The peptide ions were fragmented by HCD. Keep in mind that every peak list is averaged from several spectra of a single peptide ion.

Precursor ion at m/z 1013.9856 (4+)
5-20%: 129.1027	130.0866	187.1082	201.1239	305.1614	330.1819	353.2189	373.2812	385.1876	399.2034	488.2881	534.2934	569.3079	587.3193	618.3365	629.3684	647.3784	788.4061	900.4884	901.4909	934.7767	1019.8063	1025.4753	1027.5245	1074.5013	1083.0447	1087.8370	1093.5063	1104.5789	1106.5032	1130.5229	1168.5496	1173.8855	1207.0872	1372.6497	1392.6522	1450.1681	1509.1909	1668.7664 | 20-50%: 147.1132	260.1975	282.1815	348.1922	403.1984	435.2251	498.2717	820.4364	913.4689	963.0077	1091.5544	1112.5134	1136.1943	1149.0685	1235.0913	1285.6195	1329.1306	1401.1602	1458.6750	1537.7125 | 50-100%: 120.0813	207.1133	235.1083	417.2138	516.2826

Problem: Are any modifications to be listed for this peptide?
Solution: No, nothing to report.

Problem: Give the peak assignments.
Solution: 147.1132 = y1; 260.1975 = y2; 373.2812 = y3; 1104.5789 = y10; 820.4364 = y14^2; 913.4689 = y16^2; 963.0077 = y17^2; 1027.5245 = y18^2; 1091.5544 = y19^2; 1149.0685 = y20^2; 1235.0913 = y22^2; 1285.6195 = y23^2; 1329.1306 = y24^2; 1372.6497 = y25^2; 1401.1602 = y26^2; 1458.6750 = y27^2; 1509.1909 = y28^2; 1537.7125 = y29^2; 1025.4753 = y29^3; 1074.5013 = y30^3; 1093.5063 = y31^3; 1112.5134 = y32^3; 1136.1943 = y33^3; 1173.8855 = y34^3; 235.1083 = b2; 348.1922 = b3; 435.2251 = b4; 534.2934 = b5; 647.3784 = b6; 129.1027 = y1-H2O; 130.0866 = y1-NH3; 1083.0447 = y19-NH3^2; 1392.6522 = y26-NH3^2; 1450.1681 = y27-NH3^2; 330.1819 = b3-H2O; 417.2138 = b4-H2O; 516.2826 = b5-H2O; 629.3684 = b6-H2O; 207.1133 = a2; 187.1082 = int. SV; 201.1239 = int. IS; 120.0813 = imm(F)

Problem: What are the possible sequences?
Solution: SFISVIAGGFGTDGSSTGDDQEVGEHREITAEETAELLK [0.99]

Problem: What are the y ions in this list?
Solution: y1, y2, y3, y10, y14, y16, y17, y18, y19, y20, y22, y23, y24, y25, y26, y27, y28, y29, y30, y31, y32, y33 and y34.

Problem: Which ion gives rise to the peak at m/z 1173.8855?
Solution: Assignment for m/z 1173.8855: y34^3, i.e. the last 34 residues (IAGGFGTDGSSTGDDQEVGEHREITAEETAELLK), charge 3+.

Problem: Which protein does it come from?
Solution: NAD(P) transhydrogenase subunit beta (pntB, P0AB67), residues 266 to 304.

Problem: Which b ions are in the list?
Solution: b2, b3, b4, b5 and b6.